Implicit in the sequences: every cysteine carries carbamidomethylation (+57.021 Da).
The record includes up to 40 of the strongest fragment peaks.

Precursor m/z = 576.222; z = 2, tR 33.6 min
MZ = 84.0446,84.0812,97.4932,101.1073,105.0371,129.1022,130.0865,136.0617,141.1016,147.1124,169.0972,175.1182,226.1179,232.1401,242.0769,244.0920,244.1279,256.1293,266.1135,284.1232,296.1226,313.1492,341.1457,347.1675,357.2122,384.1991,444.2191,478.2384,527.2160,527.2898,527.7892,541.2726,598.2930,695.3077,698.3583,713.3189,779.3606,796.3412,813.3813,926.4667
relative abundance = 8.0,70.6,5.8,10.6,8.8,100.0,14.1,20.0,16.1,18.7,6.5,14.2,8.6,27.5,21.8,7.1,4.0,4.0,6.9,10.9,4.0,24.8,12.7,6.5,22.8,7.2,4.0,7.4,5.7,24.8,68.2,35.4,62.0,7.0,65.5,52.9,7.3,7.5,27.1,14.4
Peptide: GDS(ph)VDGPPDGR
Est. probability: 99%
Modifications: phosphorylation on S3
Chemical formula: C42H67N14O22P
Monoisotopic mass: 1150.4292 Da
Share of listed intensity explained: 29%
Bonds covered: 7 of 10
Taxon: Macaca mulatta
Order not shown by the fragments: G1-V4
Matched peaks:
175.1182 y1+
232.1401 y2+
347.1675 y3+
444.2191 y4+
541.2726 y5+
598.2930 y6+
713.3189 y7+
695.3077 y7-H2O+
242.0769 b3-H3PO4+
341.1457 b4-H3PO4+

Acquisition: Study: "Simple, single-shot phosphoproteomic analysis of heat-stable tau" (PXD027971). The study's record names Macaca mulatta and Rattus norvegicus. Digest: trypsin. The measurements were made on Q Exactive.